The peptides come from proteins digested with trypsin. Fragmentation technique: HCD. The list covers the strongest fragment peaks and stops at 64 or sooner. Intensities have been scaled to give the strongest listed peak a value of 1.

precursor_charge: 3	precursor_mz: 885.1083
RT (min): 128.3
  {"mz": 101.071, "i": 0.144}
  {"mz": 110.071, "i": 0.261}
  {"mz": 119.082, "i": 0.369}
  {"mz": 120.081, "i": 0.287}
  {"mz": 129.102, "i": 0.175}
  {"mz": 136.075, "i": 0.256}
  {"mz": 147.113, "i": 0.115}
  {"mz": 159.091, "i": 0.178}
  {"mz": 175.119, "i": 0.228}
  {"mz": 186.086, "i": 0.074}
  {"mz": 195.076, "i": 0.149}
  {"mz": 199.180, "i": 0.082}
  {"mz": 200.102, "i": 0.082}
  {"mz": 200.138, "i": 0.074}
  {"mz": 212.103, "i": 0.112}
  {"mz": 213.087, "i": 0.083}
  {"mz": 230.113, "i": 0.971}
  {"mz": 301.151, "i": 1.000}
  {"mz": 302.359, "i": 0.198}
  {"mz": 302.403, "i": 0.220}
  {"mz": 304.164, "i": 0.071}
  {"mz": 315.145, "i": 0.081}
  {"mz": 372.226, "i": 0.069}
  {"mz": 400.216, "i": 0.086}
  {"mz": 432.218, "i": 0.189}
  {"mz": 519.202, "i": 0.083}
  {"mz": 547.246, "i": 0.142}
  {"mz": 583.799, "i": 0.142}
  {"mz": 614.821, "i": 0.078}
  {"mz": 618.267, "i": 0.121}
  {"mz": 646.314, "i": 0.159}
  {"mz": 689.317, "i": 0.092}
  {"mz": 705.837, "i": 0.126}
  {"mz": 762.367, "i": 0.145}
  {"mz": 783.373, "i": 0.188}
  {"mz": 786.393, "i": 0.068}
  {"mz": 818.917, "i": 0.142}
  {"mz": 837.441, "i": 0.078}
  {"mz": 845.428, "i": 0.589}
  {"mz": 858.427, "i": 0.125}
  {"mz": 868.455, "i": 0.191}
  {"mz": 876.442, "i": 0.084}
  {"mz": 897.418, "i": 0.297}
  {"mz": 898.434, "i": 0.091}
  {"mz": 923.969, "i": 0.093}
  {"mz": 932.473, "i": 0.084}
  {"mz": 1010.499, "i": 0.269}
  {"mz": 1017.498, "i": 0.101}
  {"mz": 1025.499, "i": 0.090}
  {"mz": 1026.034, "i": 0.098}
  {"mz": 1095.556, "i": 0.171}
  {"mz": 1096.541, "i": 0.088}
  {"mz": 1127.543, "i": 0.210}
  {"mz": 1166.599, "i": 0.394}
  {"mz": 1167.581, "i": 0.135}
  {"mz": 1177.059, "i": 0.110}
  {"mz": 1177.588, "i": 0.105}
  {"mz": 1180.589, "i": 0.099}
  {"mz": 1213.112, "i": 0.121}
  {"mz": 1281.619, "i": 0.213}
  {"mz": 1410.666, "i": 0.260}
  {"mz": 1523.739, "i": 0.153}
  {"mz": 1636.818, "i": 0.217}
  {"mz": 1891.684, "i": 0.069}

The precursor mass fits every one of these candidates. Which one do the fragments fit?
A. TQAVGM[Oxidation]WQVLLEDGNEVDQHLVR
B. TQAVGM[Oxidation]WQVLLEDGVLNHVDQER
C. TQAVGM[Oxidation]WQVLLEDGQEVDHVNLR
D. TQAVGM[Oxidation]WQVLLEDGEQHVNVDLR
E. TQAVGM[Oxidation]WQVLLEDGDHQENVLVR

B (TQAVGM[Oxidation]WQVLLEDGVLNHVDQER). Number of matched b and y ions: 19 for A, 26 for B, 19 for C, 19 for D and 19 for E.

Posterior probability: 0.99
Annotated peaks:
m/z 175.119: y1
m/z 304.164: y2
m/z 432.218: y3
m/z 547.246: y4
m/z 646.314: y5
m/z 783.373: y6
m/z 897.418: y7
m/z 1010.499: y8
m/z 1166.599: y10
m/z 583.799: y10 2+
m/z 1281.619: y11
m/z 1410.666: y12
m/z 705.837: y12 2+
m/z 1523.739: y13
m/z 762.367: y13 2+
m/z 1636.818: y14
m/z 818.917: y14 2+
m/z 868.455: y15 2+
m/z 932.473: y16 2+
m/z 1025.499: y17 2+
m/z 1127.543: y19 2+
m/z 1177.059: y20 2+
m/z 230.113: b2
m/z 301.151: b3
m/z 400.216: b4
m/z 1017.498: b9
m/z 315.145: y5-NH3 2+
m/z 923.969: y16-NH3 2+
m/z 1095.556: y19-CH4SO 2+
m/z 212.103: b2-H2O
m/z 213.087: b2-NH3
m/z 372.226: a4
m/z 200.102: int. QA
m/z 519.202: int. GM[Oxidation]WQ
m/z 101.071: imm Q
m/z 110.071: imm H
m/z 159.091: imm W
m/z 898.434: y7 isotope